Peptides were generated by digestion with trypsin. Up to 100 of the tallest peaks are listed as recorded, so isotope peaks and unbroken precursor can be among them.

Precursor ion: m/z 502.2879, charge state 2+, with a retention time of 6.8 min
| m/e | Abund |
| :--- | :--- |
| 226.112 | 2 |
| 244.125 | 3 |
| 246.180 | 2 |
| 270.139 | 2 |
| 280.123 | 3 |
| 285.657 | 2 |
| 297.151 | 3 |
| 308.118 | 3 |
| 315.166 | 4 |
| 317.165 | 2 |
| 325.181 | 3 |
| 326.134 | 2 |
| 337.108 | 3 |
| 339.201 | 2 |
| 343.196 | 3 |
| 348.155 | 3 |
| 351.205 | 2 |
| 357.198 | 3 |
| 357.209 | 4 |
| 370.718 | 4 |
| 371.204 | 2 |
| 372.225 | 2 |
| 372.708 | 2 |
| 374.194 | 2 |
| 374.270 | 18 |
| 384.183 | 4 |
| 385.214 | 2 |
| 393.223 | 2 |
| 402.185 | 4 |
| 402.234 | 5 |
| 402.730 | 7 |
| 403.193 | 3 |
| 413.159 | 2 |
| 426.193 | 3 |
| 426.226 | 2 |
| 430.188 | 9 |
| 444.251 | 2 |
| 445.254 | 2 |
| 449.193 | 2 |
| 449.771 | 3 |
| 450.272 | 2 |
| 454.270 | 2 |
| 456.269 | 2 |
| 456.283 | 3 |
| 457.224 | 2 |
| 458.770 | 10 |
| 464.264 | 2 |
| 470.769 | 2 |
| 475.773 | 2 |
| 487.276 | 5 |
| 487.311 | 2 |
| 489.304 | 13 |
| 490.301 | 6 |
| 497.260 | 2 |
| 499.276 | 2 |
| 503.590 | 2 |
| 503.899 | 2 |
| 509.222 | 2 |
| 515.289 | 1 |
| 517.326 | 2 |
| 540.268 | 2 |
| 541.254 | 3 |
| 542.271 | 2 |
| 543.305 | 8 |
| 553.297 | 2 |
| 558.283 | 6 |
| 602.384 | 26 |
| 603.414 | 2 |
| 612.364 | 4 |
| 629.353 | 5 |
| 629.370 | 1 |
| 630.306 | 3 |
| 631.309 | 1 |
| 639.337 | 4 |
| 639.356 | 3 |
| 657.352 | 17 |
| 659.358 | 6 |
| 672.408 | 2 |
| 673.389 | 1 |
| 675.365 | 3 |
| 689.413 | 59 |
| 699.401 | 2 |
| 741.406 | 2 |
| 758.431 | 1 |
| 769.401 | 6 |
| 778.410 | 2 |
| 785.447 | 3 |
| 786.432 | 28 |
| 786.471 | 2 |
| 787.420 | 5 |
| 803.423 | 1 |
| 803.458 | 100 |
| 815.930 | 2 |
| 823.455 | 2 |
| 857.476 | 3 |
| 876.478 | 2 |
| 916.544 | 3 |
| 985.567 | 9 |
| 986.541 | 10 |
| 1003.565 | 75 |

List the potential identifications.
SLNSIDKVK
Probability correct: 0.99

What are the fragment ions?
803.46	y7
689.41	y6
786.43	y7-NH3
602.38	y5
374.27	y3
489.30	y4
458.77	y8++
430.19	NSID internal
402.23	y7++
315.17	b3
384.18	b4-H2O
357.21	IDK internal
785.45	y7-H2O
456.28	IDKV internal
857.48	b8
297.15	b3-H2O
449.77	y8-H2O++
343.20	DKV internal
916.54	y8
630.31	b6
393.22	y7-H2O++
450.27	y8-H2O++ isotope
497.26	b5-H2O
246.18	y2
515.29	b5
631.31	b6 isotope

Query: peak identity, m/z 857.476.
What appears at m/z 857.476 is b8, namely the first 8 residues (SLNSIDKV), charge 1+.

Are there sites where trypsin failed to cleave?
Number missed: 1, directly after K7.

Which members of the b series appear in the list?
b3, b5, b6 and b8.